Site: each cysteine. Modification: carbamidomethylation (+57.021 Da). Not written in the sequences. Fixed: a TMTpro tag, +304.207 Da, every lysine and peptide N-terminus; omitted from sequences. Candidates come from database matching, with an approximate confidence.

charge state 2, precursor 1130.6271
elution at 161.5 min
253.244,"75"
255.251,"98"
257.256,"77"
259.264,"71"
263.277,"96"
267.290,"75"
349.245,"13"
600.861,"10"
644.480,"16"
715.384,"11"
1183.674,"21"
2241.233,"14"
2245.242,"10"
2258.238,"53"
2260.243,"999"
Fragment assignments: 715.384 = y_6, 2260.243 = precursor
Top hit: LLILDDATSALDANNQLR
Posterior probability: 60%
Observed mass: 2259.240 Da

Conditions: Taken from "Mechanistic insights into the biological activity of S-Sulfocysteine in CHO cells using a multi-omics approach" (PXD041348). The analysed material came from Cricetulus griseus. Conditions of this sample: run type: fraction series; strain: CHO-K1 GS; material: cells; extract: tryptic peptides, high pH reversed-phase fraction; fraction: fraction 3. Protease used: trypsin. Instrument = timsTOF Pro.